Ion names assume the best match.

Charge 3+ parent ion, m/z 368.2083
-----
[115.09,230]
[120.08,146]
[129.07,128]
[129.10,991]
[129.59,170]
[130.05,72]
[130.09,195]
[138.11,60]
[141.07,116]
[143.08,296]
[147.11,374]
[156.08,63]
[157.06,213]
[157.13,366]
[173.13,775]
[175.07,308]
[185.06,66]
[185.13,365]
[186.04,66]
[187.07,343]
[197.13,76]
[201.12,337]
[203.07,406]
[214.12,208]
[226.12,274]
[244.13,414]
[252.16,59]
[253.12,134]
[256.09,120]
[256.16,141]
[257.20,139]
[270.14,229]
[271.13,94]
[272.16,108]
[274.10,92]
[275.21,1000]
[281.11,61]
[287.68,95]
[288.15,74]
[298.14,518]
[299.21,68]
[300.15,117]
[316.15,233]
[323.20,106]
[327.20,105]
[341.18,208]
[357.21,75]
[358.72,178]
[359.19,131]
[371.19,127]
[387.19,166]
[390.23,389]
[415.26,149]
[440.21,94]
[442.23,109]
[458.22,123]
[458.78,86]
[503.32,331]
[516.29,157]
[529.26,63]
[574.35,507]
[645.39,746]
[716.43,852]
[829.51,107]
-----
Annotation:
ion	m/z
y1	147.11
y2	275.21
y2²⁺	138.11
y3	390.23
y4	503.32
y4²⁺	252.16
y5	574.35
y5²⁺	287.68
y6	645.39
y6²⁺	323.20
y7	716.43
y7²⁺	358.72
y8	829.51
y8²⁺	415.26
y9²⁺	458.78
y10²⁺	516.29
b2	187.07
b3	274.10
b4	387.19
b5	458.22
b6	529.26
y1-H2O	129.10
y1-NH3	130.09
y2-H2O	257.20
y2-NH3²⁺	129.59
b3-H2O	256.09
b5-H2O	440.21
a4	359.19
internal-AA-CO	115.09
internal-AA	143.08
internal-LA-CO	157.13
internal-SL-CO	173.13
internal-N[Deamidated]S-CO	175.07
internal-N[Deamidated]S-H2O	185.06
internal-LA	185.13
internal-SL	201.12
internal-N[Deamidated]S	203.07
internal-AAA	214.12
internal-DK	244.13
internal-LAA	256.16
internal-SLA	272.16
internal-N[Deamidated]SL-H2O	298.14
internal-ALD	300.15
internal-N[Deamidated]SL	316.15
internal-LAAA	327.20
internal-LDK	357.21
internal-AALD	371.19
Peptide: AN[Deamidated]SLAAALDKK 0.99
Mods: deamidation on N2; Monoisotopic mass: 1101.6030 Da; Share of listed intensity explained: 86%; Protein: Myosin-3 (MYH3, P11055); Residues: 1436-1446; Taxon: Homo sapiens; Neutral mass: 1101.603 Da

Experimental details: Sample from Homo sapiens. Sample conditions: method: strong cation exchange fractionation; extract: strong cation exchange peptide fraction; fraction: SCX fraction 4. Proteolysis was carried out with trypsin. The peptide ions were fragmented by HCD.